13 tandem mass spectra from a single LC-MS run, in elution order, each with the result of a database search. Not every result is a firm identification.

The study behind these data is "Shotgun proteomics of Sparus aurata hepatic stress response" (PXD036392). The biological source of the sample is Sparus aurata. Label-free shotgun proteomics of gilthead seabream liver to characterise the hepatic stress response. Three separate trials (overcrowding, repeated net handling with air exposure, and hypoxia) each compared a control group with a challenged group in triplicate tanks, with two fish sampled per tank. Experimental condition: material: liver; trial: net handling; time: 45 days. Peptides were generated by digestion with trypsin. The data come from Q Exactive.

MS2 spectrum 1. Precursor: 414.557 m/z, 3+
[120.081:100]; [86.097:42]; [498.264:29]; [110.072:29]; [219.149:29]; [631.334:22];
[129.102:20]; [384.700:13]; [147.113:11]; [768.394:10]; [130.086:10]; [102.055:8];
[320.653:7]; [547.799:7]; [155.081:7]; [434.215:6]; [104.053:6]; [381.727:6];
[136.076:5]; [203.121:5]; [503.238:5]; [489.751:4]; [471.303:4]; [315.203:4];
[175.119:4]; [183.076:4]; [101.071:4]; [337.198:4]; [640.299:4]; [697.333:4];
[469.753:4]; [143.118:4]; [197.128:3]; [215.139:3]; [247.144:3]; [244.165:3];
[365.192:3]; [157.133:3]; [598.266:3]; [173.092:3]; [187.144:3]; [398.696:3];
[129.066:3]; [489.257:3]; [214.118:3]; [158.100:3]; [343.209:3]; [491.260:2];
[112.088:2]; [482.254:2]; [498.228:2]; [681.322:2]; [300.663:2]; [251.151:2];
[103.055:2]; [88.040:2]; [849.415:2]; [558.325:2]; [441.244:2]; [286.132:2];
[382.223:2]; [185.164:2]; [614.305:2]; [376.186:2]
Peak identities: 86.097 (immonium L/I); 110.072 (immonium H); 112.088 (immonium R-NH3); 120.081 (immonium F); 129.102 (y1-H2O); 130.086 (y1-NH3); 147.113 (y1); 214.118 (VGG internal); 219.149 (a2); 247.144 (b2); 251.151 (IH internal); 315.203 (y3); 365.192 (GGIH internal); 376.186 (y6-NH3(2+)); 384.700 (y6(2+)); 441.244 (y7(2+)); 469.753 (y8(2+)); 471.303 (y4); 489.751 (y9-NH3(2+)); 498.264 (y9(2+)); 547.799 (y10(2+)); 614.305 (y5-NH3); 631.334 (y5); 768.394 (y6)
Peptide call: FVGGIHC(+57.02)RPAK
Confidence: 99%

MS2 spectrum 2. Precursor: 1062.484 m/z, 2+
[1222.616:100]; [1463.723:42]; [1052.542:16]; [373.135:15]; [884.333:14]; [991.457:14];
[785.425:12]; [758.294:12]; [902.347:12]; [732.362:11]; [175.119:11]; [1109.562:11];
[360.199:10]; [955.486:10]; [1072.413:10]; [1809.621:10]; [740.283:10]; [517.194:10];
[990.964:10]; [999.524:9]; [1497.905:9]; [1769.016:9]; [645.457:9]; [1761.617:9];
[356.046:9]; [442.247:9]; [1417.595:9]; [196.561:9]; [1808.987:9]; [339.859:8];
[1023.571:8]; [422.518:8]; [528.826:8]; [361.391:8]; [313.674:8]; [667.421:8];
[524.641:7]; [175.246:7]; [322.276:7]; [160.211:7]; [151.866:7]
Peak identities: 175.119 (y1); 360.199 (y3); 373.135 (P(+15.99)GSD internal); 517.194 (b6); 732.362 (y16(2+)); 785.425 (y8); 884.333 (b11-H2O); 902.347 (b11); 955.486 (y10); 1052.542 (y11); 1072.413 (b13); 1109.562 (y12); 1222.616 (y13); 1463.723 (y16)
Peptide call: GSP(+15.99)GSDGSP(+15.99)GAP(+15.99)GPP(+15.99)GPSGIAGQR
Confidence: 35%

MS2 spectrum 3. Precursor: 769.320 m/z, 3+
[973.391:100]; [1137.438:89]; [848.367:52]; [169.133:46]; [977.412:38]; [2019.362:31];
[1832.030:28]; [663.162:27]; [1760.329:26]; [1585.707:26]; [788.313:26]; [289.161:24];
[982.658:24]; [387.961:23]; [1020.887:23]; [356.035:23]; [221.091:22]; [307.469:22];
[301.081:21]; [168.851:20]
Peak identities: 221.091 (b2); 289.161 (y3); 788.313 (b7); 848.367 (y8); 973.391 (b9); 977.412 (y9); 1137.438 (y10)
Peptide call: GYVGNHC(+57.02)GQPVC(+57.02)ENGC(+57.02)LN(+0.98)GGR
Confidence: 60%
Lower-ranked matches: GYVGNHC(+57.02)GQPVC(+57.02)EN(+0.98)GC(+57.02)LNGGR (prob. 25%)

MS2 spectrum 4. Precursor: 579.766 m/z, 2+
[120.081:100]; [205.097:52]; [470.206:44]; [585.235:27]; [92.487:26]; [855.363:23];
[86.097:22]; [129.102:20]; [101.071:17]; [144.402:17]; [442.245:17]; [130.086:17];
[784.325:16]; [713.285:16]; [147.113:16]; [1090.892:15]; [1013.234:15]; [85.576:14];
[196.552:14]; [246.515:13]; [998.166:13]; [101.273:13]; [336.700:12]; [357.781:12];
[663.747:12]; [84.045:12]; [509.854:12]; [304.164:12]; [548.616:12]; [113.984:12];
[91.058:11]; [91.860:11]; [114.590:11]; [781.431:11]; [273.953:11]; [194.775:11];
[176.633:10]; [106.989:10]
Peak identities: 84.045 (immonium Q-NH3); 101.071 (immonium Q); 120.081 (immonium F); 129.102 (y1-H2O); 130.086 (y1-NH3); 147.113 (y1); 205.097 (b2); 304.164 (b3); 470.206 (y3); 585.235 (y4); 713.285 (y5); 784.325 (y6); 855.363 (y7)
Peptide call: FGVAAQN(+0.98)C(+57.02)YK
Confidence: 98%

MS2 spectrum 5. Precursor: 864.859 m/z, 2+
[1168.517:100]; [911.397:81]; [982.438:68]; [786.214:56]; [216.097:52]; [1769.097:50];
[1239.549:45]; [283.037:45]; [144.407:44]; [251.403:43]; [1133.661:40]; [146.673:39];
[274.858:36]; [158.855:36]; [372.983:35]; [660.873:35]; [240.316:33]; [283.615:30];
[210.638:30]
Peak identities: 216.097 (b2); 911.397 (y7); 982.438 (y8); 1168.517 (y9); 1239.549 (y10)
Peptide call: SQNC(+57.02)AWAC(+57.02)TNDVFR
Confidence: 90%

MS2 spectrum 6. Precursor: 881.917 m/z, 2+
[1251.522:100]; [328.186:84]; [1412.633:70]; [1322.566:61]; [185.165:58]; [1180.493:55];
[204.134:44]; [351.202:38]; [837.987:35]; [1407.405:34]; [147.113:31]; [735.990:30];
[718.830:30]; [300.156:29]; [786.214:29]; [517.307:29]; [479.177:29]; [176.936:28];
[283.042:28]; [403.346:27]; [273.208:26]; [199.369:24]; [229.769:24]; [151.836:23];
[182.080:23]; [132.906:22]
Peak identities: 147.113 (y1); 185.165 (a2); 204.134 (y2); 300.156 (DLA internal); 328.186 (b3); 351.202 (y3); 1180.493 (y10); 1251.522 (y11); 1322.566 (y12); 1412.633 (b13)
Peptide call: LVDLAAGQQYSEDFGK + a sodium ion in place of a proton (+21.982 Da) (site open)
Confidence: 40%

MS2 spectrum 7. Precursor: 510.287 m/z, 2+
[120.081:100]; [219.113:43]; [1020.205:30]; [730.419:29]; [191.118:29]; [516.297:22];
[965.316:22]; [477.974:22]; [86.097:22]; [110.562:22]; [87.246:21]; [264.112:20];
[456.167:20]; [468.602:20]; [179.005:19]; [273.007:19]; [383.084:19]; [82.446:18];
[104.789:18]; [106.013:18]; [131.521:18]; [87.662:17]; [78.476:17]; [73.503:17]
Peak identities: 86.097 (immonium L/I); 120.081 (immonium F); 191.118 (a2); 219.113 (b2); 516.297 (y4); 730.419 (y6)
Peptide call: FAATIPRPF
Confidence: 65%

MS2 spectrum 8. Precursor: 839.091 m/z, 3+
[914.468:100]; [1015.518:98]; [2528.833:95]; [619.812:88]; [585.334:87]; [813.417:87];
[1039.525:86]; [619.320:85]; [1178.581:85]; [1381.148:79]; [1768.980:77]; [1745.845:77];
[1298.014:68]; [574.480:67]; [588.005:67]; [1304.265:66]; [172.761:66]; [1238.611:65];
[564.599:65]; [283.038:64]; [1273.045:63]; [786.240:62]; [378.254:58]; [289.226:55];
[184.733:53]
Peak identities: 585.334 (y5); 619.812 (b11(2+)); 813.417 (y7); 914.468 (y8); 1015.518 (y9); 1039.525 (b9); 1178.581 (y10); 1238.611 (b11)
Peptide call: PLSQAYHELAQVYTTNNPAELR
Confidence: 90%

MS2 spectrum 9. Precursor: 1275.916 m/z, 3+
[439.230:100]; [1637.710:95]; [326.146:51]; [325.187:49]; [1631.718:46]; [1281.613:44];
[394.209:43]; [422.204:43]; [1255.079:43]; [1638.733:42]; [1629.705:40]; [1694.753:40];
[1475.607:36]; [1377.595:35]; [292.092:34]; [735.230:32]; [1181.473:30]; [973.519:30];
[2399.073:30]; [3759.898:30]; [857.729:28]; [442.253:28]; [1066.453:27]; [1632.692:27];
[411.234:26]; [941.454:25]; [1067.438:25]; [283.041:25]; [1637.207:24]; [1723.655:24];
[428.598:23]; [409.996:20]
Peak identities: 325.187 (PNI internal); 326.146 (b3); 411.234 (a4); 422.204 (b4-NH3); 439.230 (b4); 1067.438 (y10); 1181.473 (y11); 1377.595 (y25(2+)); 1475.607 (y13); 1631.718 (y15); 1637.207 (y30(2+)); 1637.710 (y30(2+) M+1)
Peptide call: NPNIIFADADMDLAVEQAHQGVFFNAGQC(+57.02)C(+57.02)TAGSR via the M+1 peak
Confidence: 60%

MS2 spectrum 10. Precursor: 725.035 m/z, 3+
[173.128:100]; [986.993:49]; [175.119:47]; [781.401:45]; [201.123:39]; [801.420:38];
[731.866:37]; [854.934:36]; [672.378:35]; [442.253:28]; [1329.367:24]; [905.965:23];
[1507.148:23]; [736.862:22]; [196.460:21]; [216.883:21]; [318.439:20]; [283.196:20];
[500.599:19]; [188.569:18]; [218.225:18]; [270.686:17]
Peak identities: 173.128 (a2); 175.119 (y1); 201.123 (b2); 672.378 (y7); 731.866 (y15(2+)); 781.401 (y16(2+)); 801.420 (y8); 854.934 (y17(2+)); 986.993 (y19(2+))
Peptide call: TVYTFVGSPEAVVEGALNAAR with a sodium ion in place of a proton (+21.982 Da); the site is not settled
Confidence: 40%

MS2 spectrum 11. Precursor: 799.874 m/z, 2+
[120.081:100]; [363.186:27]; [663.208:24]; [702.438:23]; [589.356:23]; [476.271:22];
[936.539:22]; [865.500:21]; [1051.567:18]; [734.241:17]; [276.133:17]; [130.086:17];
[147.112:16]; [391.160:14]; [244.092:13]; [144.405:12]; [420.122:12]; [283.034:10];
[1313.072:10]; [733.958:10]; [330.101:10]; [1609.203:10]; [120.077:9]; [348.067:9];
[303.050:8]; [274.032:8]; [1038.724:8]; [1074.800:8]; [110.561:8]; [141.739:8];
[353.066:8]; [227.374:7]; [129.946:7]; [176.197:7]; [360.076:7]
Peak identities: 120.081 (immonium F); 130.086 (y1-NH3); 147.112 (y1); 244.092 (QD internal); 276.133 (FQ internal); 363.186 (y3); 391.160 (FQD internal); 420.122 (b3); 476.271 (y4); 589.356 (y5); 663.208 (b5); 702.438 (y6); 734.241 (b6); 865.500 (y7); 936.539 (y8); 1051.567 (y9)
Peptide call: C(+39.99)EFQDAYLLLSEK
Confidence: 70%

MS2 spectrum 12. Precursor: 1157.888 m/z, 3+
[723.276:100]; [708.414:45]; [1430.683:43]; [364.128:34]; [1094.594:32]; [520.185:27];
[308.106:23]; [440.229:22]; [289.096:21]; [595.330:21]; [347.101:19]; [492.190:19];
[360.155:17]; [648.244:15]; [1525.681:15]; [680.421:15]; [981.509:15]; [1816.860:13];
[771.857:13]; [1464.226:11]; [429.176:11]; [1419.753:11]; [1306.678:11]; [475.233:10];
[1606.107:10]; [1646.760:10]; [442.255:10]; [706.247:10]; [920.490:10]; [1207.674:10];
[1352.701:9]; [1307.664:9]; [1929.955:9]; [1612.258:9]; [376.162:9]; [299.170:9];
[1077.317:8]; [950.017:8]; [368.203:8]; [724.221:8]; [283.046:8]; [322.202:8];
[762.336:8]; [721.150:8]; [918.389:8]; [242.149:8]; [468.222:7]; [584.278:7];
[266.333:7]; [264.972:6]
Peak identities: 242.149 (b2); 299.170 (b3); 347.101 (y3-NH3); 360.155 (PDF internal); 364.128 (y3); 368.203 (PNR internal); 376.162 (FNN internal); 468.222 (b4-NH3); 475.233 (FNNV internal); 492.190 (GWTM(+15.99) internal); 520.185 (PDFC(+57.02) internal); 595.330 (PNRLN internal); 648.244 (PDFC(+57.02)Q internal); 706.247 (y6-NH3); 708.414 (PNRLNL internal); 723.276 (y6); 1430.683 (y12); 1525.681 (b13-NH3); 1646.760 (y14); 1816.860 (y16); 1929.955 (y17)
Peptide call: QLGWTM(+15.99)TSFFNNVIGITDPNRLNLPDFC(+57.02)QG
Confidence: 90%

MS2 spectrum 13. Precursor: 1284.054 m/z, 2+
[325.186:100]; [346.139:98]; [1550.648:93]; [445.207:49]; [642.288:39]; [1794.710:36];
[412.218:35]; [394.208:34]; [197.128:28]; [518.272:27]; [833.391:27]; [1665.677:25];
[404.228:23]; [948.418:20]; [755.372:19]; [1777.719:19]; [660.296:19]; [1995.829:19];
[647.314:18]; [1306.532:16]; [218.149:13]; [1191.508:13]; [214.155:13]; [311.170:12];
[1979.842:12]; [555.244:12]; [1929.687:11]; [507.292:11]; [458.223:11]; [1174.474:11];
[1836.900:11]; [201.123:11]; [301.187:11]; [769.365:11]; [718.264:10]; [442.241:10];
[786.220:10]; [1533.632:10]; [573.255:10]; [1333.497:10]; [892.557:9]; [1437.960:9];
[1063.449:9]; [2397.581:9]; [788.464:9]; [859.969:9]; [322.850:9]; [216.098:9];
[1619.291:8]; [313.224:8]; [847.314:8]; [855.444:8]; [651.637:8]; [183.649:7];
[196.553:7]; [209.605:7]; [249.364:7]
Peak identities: 197.128 (PV internal); 201.123 (y2-NH3); 216.098 (QS internal); 218.149 (y2); 325.186 (PVQ internal); 346.139 (b3); 404.228 (y3); 412.218 (PVQS internal); 445.207 (b4); 458.223 (QSIE internal); 518.272 (y4); 642.288 (b6-H2O); 647.314 (y5); 660.296 (b6); 718.264 (PFDQDD internal); 755.372 (b7-H2O); 833.391 (y6); 948.418 (y7); 1063.449 (y8); 1174.474 (y9-NH3); 1191.508 (y9); 1306.532 (y10); 1533.632 (y12-NH3); 1550.648 (y12); 1665.677 (y13); 1794.710 (y14)
Peptide call: (+27.99)-GYPVQSIEDPFDQDDWENWAK
Confidence: 90%